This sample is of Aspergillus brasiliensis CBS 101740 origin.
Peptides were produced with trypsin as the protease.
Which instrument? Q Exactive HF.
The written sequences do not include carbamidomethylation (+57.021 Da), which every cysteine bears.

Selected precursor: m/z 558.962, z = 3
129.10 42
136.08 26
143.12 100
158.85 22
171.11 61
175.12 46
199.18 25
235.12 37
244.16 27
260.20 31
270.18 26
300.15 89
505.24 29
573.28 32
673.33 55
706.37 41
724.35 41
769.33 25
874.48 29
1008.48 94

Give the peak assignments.
y1 175.12; y4 505.24; y6 673.33; y9 1008.48; y10++ 573.28; b2 171.11; b3 270.18; a2 143.12; internal HP 235.12

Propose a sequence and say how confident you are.
AVVFIHPTHPADTNR, 99%

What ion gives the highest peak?
The peak at m/z 143.12 comes from a2, that is, the first 2 residues (AV), charge 1+, minus CO.

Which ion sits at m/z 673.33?
At m/z 673.33 the ion is y6, which denotes the last 6 residues (PADTNR), charge 1+.

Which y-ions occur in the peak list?
y1, y4, y6, y9 and y10.

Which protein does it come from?
6-methylsalicylate decarboxylase (ASPBRDRAFT_119215, A0A1L9URW6), residues 152 to 166.